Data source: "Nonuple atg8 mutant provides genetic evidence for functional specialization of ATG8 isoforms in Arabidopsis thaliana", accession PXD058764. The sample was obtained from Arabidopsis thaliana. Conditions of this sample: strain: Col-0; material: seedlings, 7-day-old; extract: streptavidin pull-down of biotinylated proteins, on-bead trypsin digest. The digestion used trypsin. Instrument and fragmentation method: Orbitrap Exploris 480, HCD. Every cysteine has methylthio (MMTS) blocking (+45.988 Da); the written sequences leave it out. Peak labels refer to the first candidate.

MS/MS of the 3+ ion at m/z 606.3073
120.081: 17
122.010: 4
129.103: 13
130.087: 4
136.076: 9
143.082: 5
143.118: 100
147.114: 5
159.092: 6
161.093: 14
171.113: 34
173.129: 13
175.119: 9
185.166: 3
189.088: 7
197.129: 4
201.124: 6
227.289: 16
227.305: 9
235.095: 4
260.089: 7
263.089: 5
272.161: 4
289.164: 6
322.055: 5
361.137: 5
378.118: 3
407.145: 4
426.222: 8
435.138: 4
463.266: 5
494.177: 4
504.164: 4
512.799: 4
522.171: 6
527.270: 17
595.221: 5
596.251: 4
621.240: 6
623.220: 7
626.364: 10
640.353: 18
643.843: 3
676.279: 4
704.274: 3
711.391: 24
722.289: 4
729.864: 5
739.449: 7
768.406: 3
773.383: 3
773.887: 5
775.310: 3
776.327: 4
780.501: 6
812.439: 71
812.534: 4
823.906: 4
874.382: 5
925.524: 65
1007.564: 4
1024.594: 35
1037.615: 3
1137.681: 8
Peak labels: 175.119: y1; 289.164: y2; 426.222: y3; 527.270: y4; 640.353: y5; 711.391: y6; 812.439: y7; 925.524: y8; 463.266: y8^2+; 1024.594: y9; 512.799: y9^2+; 1137.681: y10; 643.843: y11^2+; 729.864: y13^2+; 773.383: y14^2+; 823.906: y15^2+; 171.113: b2; 272.161: b3; 1007.564: y9-17; 775.310: b8-18; 874.382: b9-18; 143.118: a2; 161.093: internal TS-28; 173.129: internal VT-28; 189.088: internal TS; 201.124: internal VT; 235.095: internal CL-28; 260.089: internal SGD; 263.089: internal CL; 322.055: internal GDC; 361.137: internal TSGD; 378.118: internal DCL; 435.138: internal GDCL; 773.887: y14^2+ iso1
Putative peptide: AVTSGDCLVITALTHNR (secure)
PTMs: only the fixed ones | Molecular formula: C75H129N23O25S2 | Calculated monoisotopic mass: 1815.8971 Da | Bond coverage: 14 of 16 | Precursor neutral mass: 1815.900 Da | Order taken from the database: A1-V2, G5-D6